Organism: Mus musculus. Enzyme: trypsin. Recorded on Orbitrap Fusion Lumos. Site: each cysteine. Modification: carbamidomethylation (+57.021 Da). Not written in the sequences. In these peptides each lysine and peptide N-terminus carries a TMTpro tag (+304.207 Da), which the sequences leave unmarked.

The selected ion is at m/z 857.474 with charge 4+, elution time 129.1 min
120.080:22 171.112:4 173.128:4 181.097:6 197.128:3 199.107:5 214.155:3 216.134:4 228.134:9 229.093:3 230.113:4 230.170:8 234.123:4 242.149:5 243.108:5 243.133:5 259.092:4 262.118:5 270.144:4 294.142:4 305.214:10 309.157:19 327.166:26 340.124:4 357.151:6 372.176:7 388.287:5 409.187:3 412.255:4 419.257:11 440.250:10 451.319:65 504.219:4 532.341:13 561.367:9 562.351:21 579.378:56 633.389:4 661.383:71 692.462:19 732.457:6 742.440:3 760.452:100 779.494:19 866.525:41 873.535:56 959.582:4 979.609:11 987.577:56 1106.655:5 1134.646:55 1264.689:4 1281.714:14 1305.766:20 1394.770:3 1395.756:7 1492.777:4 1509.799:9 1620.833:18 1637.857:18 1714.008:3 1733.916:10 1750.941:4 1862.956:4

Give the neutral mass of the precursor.
From (m/z − 1.00728) × 4 we get 3425.867 Da.

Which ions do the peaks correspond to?
120.08 (Imm-F), 171.11 (internal PT-CO), 181.10 (internal PT-H2O), 199.11 (internal PT), 214.16 (internal QI-CO), 228.13 (internal LN), 229.09 (internal NN), 230.11 (internal TQ), 234.12 (internal NF-CO), 242.15 (internal QI), 243.11 (internal NQ), 243.13 (internal LE), 259.09 (internal EE), 262.12 (internal NF), 305.21 (intact tag), 309.16 (internal PTQ-H2O), 327.17 (internal PTQ), 357.15 (internal NNQ), 372.18 (internal IEE), 409.19 (internal NFF), 419.26 (b1), 440.25 (internal LPTQ), 451.32 (y1), 504.22 (internal FNNQ), 532.34 (b2), 561.37 (y2-H2O), 562.35 (y2-NH3), 579.38 (y2), 633.39 (a3), 661.38 (b3), 692.46 (y3), 732.46 (a4), 742.44 (b4-H2O), 760.45 (b4), 779.49 (y4), 866.53 (y5), 873.54 (b5), 959.58 (a6), 979.61 (y6), 987.58 (b6), 1106.66 (a7), 1134.65 (b7), 1264.69 (b8-NH3), 1281.71 (b8), 1305.77 (y9), 1395.76 (b9), 1492.78 (b10-NH3), 1509.80 (b10), 1620.83 (b11-NH3), 1637.86 (b11), 1733.92 (b12-NH3), 1750.94 (b12), 1862.96 (b13-NH3)

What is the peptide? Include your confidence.
NLEVLNFFNNQIEELPTQISSLQK (confidence 0.99)

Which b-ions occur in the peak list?
b1, b2, b3, b4, b5, b6, b7, b8, b9, b10, b11 and b12.

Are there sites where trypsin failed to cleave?
None present.

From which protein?
Ras suppressor protein 1 (Rsu1, Q01730), residues 64 to 87.